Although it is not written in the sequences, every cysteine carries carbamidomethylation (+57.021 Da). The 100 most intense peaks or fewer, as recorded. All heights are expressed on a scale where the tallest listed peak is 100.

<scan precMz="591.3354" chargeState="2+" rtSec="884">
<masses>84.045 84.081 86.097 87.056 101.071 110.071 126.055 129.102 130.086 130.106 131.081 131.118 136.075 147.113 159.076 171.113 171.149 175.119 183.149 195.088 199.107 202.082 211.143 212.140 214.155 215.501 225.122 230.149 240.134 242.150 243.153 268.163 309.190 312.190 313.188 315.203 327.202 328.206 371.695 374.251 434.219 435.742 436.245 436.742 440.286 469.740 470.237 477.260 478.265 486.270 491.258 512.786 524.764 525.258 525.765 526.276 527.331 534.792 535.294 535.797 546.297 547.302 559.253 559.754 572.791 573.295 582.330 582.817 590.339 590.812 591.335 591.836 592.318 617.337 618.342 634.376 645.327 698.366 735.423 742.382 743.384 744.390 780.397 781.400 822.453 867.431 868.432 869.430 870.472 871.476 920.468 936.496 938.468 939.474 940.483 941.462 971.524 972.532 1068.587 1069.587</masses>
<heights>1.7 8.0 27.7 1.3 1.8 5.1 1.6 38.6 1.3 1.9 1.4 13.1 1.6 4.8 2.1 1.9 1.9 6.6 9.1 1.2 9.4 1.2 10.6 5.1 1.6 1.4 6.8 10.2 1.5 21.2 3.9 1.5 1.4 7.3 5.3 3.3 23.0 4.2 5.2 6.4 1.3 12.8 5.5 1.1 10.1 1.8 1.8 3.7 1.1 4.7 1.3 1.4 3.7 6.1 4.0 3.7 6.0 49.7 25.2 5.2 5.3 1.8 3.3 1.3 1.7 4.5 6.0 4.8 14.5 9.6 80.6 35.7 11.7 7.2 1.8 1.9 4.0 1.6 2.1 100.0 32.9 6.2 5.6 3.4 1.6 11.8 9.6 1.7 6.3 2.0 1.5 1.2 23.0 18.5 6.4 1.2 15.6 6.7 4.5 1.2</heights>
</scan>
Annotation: 175.119 y(1) +R, 645.327 y(6), 742.382 y(7) +P, 371.695 y(7)++, 870.472 y(8) +K, 435.742 y(8)++, 971.524 y(9) +T, 486.270 y(9)++, 1068.587 y(10) +P, 534.792 y(10)++, 211.143 b(2) +IP, 312.190 b(3) +T, 440.286 b(4) +K, 477.260 y(9)-H2O++, 526.276 y(10)-NH3++, 183.149 a(2), 582.330 p-H2O++, 582.817 p-NH3++, 591.335 p++, 131.081 internal GT-CO, 159.076 internal GT, 171.113 internal PT-CO, 199.107 internal PT, 212.140 internal TK-H2O, 230.149 internal TK, 309.190 internal PTK-H2O, 327.202 internal PTK, 84.081 K-NH3 immonium, 86.097 L/I immonium, 87.056 N immonium, 328.206 internal PTK iso1, 436.245 y(8)++ iso1, 436.742 y(8)++ iso2, 535.294 y(10)++ iso1, 535.797 y(10)++ iso2, 591.836 p++ iso1, 743.384 y(7) iso1, 744.390 y(7) iso2, 871.476 y(8) iso1, 972.532 y(9) iso1, 1069.587 y(10) iso1
Possible identities:
1. IPTKPGTNTPR (confident)
PTMs: none; Monoisotopic mass: 1180.6564 Da; Bonds covered: 6 of 10; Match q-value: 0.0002; Observed mass: 1180.656 Da

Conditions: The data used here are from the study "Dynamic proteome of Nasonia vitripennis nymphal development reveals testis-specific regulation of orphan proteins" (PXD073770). Taxon: Nasonia vitripennis. The digesting enzyme was trypsin. The mass spectrometer used for acquisition was Q Exactive HF.